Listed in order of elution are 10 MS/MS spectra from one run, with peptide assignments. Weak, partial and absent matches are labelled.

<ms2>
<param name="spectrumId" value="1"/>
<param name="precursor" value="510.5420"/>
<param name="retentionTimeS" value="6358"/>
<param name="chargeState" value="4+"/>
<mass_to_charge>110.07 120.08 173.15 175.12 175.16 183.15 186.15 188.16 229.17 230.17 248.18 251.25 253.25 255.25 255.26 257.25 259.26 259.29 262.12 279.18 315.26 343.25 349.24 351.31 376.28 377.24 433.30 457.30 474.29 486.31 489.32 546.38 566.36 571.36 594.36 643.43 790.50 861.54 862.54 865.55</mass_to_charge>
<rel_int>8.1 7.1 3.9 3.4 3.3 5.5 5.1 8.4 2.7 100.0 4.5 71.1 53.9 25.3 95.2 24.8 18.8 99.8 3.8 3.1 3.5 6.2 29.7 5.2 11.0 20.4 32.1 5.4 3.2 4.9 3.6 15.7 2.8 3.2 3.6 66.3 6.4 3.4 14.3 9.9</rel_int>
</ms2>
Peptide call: (tmt)-LNHTGPGILSMANAGK(tmt) (confidence 90%)
Error: -0.5 ppm | Explained intensity: 22% | Backbone bonds with an ion: 5 of 15 | From protein: Peptidyl-prolyl cis-trans isomerase (MGAL_10B026660, A0A8B6BIH5) | Precursor neutral mass: 2038.139 Da | Order taken from the database: T4-A14
Peak labels: 376.28 = y1, 433.30 = y2, 343.25 = b1, 457.30 = b2, 594.36 = b3, 315.26 = a1, 566.36 = a3, 110.07 = immonium H, 230.17 = intact tag

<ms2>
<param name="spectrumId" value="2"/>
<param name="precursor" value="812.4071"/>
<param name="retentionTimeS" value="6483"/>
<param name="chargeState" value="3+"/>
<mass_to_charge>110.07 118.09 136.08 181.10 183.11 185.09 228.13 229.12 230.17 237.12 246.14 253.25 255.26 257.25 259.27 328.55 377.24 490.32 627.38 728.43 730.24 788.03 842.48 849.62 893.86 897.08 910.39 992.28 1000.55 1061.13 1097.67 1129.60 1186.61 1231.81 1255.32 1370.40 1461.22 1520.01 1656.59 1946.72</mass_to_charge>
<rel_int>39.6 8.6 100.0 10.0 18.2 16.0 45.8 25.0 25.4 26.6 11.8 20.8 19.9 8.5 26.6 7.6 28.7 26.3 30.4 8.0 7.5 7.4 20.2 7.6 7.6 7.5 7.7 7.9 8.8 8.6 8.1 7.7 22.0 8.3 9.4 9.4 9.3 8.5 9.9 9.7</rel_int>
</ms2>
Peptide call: (tmt)-FIHTNWTGHGGNVSSTTYQV (confidence 90%)
Error: +5.2 ppm | Explained intensity: 57% | Backbone bonds with an ion: 9 of 19 | From protein: 6-phosphogluconate dehydrogenase, decarboxylating (MGAL_10B021916, A0A8B6H4C2) | Precursor neutral mass: 2434.199 Da | Order taken from the database: W6-T7, H9-Y18
Peak labels: 118.09 = y1, 246.14 = y2, 377.24 = b1, 490.32 = b2, 627.38 = b3, 728.43 = b4, 842.48 = b5, 1129.60 = b7, 1186.61 = b8, 228.13 = y2-H2O, 229.12 = y2-NH3, 110.07 = immonium H, 136.08 = immonium Y, 230.17 = intact tag

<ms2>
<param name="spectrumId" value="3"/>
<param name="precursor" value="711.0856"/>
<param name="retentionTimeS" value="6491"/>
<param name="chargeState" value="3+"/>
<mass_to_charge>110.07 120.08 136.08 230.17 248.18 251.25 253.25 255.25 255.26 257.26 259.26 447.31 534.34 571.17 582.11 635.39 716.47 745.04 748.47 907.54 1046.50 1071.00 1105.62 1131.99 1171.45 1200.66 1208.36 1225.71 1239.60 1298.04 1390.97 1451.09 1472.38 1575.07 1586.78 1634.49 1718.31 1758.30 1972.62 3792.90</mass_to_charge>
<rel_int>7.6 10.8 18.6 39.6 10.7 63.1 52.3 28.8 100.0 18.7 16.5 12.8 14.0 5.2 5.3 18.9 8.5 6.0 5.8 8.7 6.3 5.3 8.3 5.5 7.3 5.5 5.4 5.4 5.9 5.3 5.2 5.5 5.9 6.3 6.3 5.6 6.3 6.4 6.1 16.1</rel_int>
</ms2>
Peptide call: (tmt)-K(tmt)EFSQFGTITSAK(tmt) (confidence 90%)
Error: +2.6 ppm | Explained intensity: 19% | Backbone bonds with an ion: 5 of 12 | Precursor neutral mass: 2130.235 Da | Order taken from the database: K1-E2, F3-T8, A12-K13
Peak labels: 447.31 = y2, 534.34 = y3, 635.39 = y4, 748.47 = y5, 716.47 = b2, 120.08 = immonium F, 230.17 = intact tag

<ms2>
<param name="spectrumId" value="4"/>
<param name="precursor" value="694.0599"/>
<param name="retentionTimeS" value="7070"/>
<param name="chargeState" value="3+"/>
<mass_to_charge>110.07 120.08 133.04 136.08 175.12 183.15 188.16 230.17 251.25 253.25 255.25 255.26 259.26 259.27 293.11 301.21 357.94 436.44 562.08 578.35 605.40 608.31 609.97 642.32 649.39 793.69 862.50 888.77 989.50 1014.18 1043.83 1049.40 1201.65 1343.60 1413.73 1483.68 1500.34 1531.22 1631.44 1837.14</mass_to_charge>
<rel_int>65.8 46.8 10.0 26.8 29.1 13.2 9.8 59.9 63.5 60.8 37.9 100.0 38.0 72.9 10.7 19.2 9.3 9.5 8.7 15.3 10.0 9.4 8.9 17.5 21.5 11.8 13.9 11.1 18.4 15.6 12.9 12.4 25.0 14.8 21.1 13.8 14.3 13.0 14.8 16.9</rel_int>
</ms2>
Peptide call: (tmt)-APIRPDIVTFVHAQMR (confidence 90%)
Error: -1.7 ppm | Explained intensity: 32% | Backbone bonds with an ion: 6 of 15 | Precursor neutral mass: 2079.158 Da | Order taken from the database: P2-R4, P5-D6, I7-V8, T9-V11, H12-M15
Peak labels: 175.12 = y1, 642.32 = y5, 989.50 = y8, 1201.65 = y10, 1413.73 = y12, 301.21 = b1, 862.50 = b6-NH3, 110.07 = immonium H, 120.08 = immonium F, 230.17 = intact tag

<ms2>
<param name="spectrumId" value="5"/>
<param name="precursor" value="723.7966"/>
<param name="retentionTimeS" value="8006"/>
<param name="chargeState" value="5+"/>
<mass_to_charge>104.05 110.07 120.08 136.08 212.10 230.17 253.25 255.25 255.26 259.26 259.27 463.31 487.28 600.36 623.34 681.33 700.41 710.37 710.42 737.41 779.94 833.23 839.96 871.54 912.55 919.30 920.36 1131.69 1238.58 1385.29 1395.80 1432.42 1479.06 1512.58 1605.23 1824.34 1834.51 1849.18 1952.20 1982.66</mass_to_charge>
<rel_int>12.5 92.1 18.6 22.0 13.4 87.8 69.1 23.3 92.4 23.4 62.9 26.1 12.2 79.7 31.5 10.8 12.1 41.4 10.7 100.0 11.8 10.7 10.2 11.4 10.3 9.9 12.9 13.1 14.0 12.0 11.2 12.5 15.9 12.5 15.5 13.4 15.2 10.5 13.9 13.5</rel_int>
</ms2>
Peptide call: (tmt)-ALADHHVFLEGTLLK(tmt)PNMVTAGMSC(cam)SK(tmt) (confidence 60%)
Precursor neutral mass: 3613.947 Da
Peak labels: 463.31 = y2, 623.34 = y3, 710.37 = y4, 600.36 = b4, 737.41 = b5, 487.28 = b7 2+, 700.41 = K(tmt)PNM internal, 104.05 = immonium M, 110.07 = immonium H, 120.08 = immonium F, 230.17 = intact tag

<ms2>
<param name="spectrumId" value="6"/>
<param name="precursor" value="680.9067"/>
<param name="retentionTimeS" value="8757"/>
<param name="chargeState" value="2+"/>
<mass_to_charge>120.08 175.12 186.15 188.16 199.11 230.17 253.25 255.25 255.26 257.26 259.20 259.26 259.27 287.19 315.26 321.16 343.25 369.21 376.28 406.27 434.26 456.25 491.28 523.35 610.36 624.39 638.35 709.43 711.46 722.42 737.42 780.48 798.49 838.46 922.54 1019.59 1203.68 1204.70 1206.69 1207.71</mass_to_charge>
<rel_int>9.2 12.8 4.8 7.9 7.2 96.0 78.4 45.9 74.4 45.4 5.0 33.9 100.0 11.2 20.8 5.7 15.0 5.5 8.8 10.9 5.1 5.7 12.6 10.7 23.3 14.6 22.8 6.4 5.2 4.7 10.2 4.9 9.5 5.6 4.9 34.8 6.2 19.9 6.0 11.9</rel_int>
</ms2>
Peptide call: (tmt)-GFGFVTFK(tmt) (confidence 99%)
Error: +2.3 ppm | Explained intensity: 31% | Backbone bonds with an ion: 7 of 7 | Precursor neutral mass: 1359.799 Da | Order taken from the database: none
Peak labels: 376.28 = y1, 523.35 = y2, 624.39 = y3, 287.19 = b1, 434.26 = b2, 491.28 = b3, 638.35 = b4, 737.42 = b5, 838.46 = b6, 259.20 = a1, 406.27 = a2, 610.36 = a4, 709.43 = a5, 120.08 = immonium F, 230.17 = intact tag

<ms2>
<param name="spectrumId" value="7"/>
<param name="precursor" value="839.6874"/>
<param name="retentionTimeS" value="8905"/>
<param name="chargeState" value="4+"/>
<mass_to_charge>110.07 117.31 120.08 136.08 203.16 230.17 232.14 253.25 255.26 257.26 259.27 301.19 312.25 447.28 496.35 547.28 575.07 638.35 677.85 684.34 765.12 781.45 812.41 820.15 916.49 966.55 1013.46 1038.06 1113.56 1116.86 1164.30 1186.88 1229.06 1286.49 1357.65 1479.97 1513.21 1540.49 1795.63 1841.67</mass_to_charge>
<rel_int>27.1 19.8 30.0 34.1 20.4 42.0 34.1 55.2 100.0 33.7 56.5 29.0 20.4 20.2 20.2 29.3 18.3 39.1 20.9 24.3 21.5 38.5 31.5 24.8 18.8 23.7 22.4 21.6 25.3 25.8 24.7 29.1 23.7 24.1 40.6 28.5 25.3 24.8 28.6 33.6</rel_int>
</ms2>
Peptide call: (tmt)-GFGFVTFK(tmt)DPNC(cam)VDTVLSTQHSIDGR (confidence 60%)
Precursor neutral mass: 3354.720 Da
Peak labels: 232.14 = y2, 547.28 = y5, 684.34 = y6, 812.41 = y7, 1113.56 = y10, 638.35 = b4, 110.07 = immonium H, 120.08 = immonium F, 230.17 = intact tag

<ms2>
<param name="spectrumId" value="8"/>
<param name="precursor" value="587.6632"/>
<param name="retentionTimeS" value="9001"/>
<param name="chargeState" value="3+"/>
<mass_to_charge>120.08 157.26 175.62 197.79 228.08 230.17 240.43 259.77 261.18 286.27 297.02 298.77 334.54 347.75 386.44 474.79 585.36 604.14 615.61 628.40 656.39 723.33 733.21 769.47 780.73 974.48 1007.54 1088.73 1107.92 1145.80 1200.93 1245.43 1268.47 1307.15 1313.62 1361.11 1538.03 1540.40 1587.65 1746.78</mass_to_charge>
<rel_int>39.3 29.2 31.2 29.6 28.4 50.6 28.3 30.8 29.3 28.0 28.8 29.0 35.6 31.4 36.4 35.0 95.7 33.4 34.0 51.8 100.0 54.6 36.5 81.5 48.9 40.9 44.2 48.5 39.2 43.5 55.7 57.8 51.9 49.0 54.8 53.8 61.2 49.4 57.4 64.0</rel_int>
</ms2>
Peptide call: (tmt)-LGANAILGVSMAVC(cam)R (confidence 90%)
Error: +2.1 ppm | Explained intensity: 26% | Backbone bonds with an ion: 4 of 14 | Precursor neutral mass: 1759.968 Da | Order taken from the database: L1-N4, L7-V9, S10-R15
Peak labels: 723.33 = y6, 585.36 = b4, 656.39 = b5, 769.47 = b6, 974.48 = y9-H2O, 628.40 = a5, 230.17 = intact tag

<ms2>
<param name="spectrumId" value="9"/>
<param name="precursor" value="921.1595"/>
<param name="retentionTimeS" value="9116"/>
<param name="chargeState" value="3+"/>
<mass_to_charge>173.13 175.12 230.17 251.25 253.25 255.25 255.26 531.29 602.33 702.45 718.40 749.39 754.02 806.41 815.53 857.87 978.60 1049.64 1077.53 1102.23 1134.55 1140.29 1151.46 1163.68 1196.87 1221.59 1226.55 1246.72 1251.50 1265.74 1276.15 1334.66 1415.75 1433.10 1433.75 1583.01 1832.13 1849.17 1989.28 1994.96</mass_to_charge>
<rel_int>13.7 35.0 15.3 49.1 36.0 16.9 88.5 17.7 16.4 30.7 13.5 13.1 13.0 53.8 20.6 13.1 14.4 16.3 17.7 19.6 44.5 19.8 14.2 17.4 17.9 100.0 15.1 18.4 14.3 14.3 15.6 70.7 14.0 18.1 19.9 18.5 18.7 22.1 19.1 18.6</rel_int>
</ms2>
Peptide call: (tmt)-K(tmt)DLYANTVLSGGSTM(ox)FAGIADR (confidence 90%)
Error: +1.6 ppm | Explained intensity: 44% | Backbone bonds with an ion: 9 of 21 | From protein: Actin beta/gamma 1 (MGAL_10B046341, A0A8B6ERS1) | Precursor neutral mass: 2760.457 Da | Order taken from the database: K1-D2, T7-M15, G18-D21
Peak labels: 175.12 = y1, 531.29 = y5, 602.33 = y6, 749.39 = y7, 702.45 = b2, 815.53 = b3, 978.60 = b4, 1049.64 = b5, 1163.68 = b6, 1077.53 = y11-CH4SO, 1134.55 = y12-CH4SO, 1221.59 = y13-CH4SO, 1334.66 = y14-CH4SO, 1246.72 = b7-H2O, 230.17 = intact tag

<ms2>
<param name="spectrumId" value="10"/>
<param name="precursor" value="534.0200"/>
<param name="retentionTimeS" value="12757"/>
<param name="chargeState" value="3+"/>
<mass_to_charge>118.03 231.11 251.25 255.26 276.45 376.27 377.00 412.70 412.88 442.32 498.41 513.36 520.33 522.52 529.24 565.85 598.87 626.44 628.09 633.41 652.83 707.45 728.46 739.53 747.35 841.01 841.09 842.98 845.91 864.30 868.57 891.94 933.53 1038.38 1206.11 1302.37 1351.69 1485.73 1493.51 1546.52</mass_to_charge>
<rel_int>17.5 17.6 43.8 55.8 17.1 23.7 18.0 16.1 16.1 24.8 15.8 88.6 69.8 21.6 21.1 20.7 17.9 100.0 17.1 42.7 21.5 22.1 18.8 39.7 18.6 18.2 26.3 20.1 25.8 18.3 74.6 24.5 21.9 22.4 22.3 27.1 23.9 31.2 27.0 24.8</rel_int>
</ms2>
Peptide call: (tmt)-LVALIEVLSGK(tmt) (confidence 99%)
Error: +0.3 ppm | Explained intensity: 39% | Backbone bonds with an ion: 8 of 10 | Precursor neutral mass: 1599.038 Da | Order taken from the database: L1-V2, S9-G10
Peak labels: 376.27 = y1, 520.33 = y3, 633.41 = y4, 442.32 = b2, 513.36 = b3, 626.44 = b4, 739.53 = b5, 868.57 = b6

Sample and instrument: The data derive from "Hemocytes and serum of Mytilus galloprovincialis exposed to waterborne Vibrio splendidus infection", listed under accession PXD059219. Source organism: Mytilus galloprovincialis. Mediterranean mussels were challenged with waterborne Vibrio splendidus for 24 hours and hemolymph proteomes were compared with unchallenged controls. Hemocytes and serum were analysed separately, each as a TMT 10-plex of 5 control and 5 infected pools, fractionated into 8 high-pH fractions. Hemolymph pools centrifuged into hemocytes and serum; urea/thiourea/CHAPS lysis, acetone precipitation, TCEP/IAA, trypsin digestion; TMT-10plex labelling (5 control, 5 infected), high-pH reversed-phase fractionation into 8 fractions; nanoLC-MS/MS on LTQ-Orbitrap Elite. Experimental condition: run type: fraction series; material: hemocytes; tmt mix: 5 control and 5 Vibrio splendidus infected pools; fraction: high pH fraction 8. Proteins were proteolysed with trypsin. Data were collected on LTQ Orbitrap Elite.